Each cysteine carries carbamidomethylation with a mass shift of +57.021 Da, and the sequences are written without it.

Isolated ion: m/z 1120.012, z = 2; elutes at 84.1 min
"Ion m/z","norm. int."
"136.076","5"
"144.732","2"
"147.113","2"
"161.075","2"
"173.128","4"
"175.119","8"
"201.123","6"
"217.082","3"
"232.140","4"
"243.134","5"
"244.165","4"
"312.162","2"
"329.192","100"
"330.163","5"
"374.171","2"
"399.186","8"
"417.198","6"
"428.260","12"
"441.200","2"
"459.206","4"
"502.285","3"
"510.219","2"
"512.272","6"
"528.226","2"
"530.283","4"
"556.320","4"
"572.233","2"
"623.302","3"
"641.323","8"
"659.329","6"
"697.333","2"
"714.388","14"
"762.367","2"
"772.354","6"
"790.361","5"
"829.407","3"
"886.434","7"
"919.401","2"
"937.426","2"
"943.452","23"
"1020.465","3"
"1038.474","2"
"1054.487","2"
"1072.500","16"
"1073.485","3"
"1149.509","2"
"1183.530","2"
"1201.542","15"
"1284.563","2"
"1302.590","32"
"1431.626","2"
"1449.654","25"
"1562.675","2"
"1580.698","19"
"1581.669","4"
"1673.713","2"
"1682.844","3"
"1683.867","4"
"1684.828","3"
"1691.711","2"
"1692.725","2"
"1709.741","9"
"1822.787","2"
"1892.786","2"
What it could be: {"SLSELEMFTEEGGDGTQVPGR": "99%"}
Modifications: none
Molecular formula: C93H147N25O37S
Explained intensity: 86%
Source protein: Uncharacterized protein (AXG93_399s1250, A0A176WL04)
Stretches of unproven order: S1-L2, S3-E4, G15-T16
Peak labels: 175.119 (y1); 232.140 (y2); 329.192 (y3); 428.260 (y4); 556.320 (y5); 714.388 (y7); 829.407 (y8); 886.434 (y9); 943.452 (y10); 1072.500 (y11); 1201.542 (y12); 1302.590 (y13); 1449.654 (y14); 1580.698 (y15); 1709.741 (y16); 201.123 (b2); 417.198 (b4); 530.283 (b5); 659.329 (b6); 790.361 (b7); 937.426 (b8); 1038.474 (b9); 312.162 (y3-NH3); 1054.487 (y11-H2O); 1183.530 (y12-H2O); 1562.675 (y15-H2O); 1691.711 (y16-H2O); 1692.725 (y16-NH3); 399.186 (b4-H2O); 512.272 (b5-H2O); 772.354 (b7-H2O); 1020.465 (b9-H2O); 1149.509 (b10-H2O); 173.128 (a2); 502.285 (a5); 762.367 (a7); 217.082 (SE internal); 243.134 (EL internal); 330.163 (LSE internal); 374.171 (LEM internal); 459.206 (SELE internal)

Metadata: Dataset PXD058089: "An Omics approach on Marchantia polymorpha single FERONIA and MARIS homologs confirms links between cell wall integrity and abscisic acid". Material from Marchantia polymorpha was analysed. Sample details: run type: fraction series; material: thallus with rhizoids; pooled conditions: Tak-1, Tak-2, Mpfer-1, Mpmri-1; extract: strong cation exchange fractionation; fraction: SCX fraction 5. Proteolysis was carried out with trypsin. Instrument: Q Exactive Plus; fragmentation: HCD.